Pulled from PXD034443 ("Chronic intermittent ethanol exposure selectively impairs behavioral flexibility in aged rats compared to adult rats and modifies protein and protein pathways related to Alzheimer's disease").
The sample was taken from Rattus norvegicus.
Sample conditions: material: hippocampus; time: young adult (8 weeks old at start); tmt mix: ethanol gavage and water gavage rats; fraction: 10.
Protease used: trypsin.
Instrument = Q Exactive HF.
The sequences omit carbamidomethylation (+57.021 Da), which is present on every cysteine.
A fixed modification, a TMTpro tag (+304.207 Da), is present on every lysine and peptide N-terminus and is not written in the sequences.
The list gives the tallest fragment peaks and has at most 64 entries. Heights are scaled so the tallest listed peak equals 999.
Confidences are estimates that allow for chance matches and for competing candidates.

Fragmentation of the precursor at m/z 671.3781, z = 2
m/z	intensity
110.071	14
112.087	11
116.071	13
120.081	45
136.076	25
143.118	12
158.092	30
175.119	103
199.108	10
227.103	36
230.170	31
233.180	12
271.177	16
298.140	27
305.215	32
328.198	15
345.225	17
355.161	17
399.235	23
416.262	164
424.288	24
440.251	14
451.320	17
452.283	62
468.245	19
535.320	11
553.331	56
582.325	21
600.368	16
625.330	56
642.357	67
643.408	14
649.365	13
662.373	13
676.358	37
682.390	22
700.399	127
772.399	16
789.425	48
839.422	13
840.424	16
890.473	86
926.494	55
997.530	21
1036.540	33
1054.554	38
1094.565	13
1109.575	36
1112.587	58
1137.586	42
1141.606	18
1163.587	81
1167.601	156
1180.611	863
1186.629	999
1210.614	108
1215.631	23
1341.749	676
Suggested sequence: FTFPEAGLR
ID confidence: confident
Other possibilities: none
Modified residues: only the fixed ones
Elemental formula: C57[13C]7H97N13[15N]2O16
Precursor error: +0.2 ppm
Bonds covered: 7 of 8
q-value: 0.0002
Source protein: Solute carrier family 24 member 4 (Slc24a4, A0A0G2K3S9)
Residues: 319-327
Taxon: Rattus norvegicus
Order not fixed by the main ion series: P4-E5
Peak identities: 1341.749 = precursor; 416.262 = y4; 700.399 = b3; 175.119 = y1; 890.473 = y8; 642.357 = y6; 452.283 = b1; 625.330 = y6-NH3; 553.331 = b2; 926.494 = b5; 789.425 = y7; 120.081 = imm F; 1054.554 = b7; 1036.540 = b7-H2O; 305.215 = intact tag; 158.092 = y1-NH3; 298.140 = PEA internal; 424.288 = a1; 399.235 = y4-NH3; 682.390 = b3-H2O; 997.530 = b6; 468.245 = PEAGL internal; 345.225 = y3; 355.161 = PEAG internal; 772.399 = y7-NH3; 271.177 = y2-NH3; 328.198 = y3-NH3; 662.373 = precursor-H2O^2; 112.087 = imm R-NH3; 535.320 = b2-H2O